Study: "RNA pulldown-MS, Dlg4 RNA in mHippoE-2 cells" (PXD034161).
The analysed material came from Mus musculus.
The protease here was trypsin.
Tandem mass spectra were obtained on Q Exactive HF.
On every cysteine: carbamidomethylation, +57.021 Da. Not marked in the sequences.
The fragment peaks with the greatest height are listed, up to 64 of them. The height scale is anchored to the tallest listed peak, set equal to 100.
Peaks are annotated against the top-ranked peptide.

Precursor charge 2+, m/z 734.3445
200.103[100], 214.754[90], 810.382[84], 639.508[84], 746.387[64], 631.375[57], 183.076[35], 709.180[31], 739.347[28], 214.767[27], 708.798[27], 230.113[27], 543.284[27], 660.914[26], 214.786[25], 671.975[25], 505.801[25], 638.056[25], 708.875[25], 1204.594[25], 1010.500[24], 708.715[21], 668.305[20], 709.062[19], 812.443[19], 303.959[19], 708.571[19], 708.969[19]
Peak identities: b2-NH3 = 183.08, b2 = 200.10, y5 = 668.31, y6 = 739.35, y7-CH4SO = 746.39, y7 = 810.38, y9 = 1010.50, y11-CH4SO = 1204.59
Candidates:
#1 AQEETVAAM(+15.99)M(+15.99)NIK: 90%
Modifications: oxidation on M9 and oxidation on M10
Chemical formula: C59H102N16O23S2
Theoretical neutral mass: 1466.6745 Da
Explained intensity: 38%
Bond coverage: 5 of 12
Taxon: Mus musculus
Measured neutral mass: 1466.674 Da
Order not shown by the fragments: A1-Q2, T5-V6, M9-K13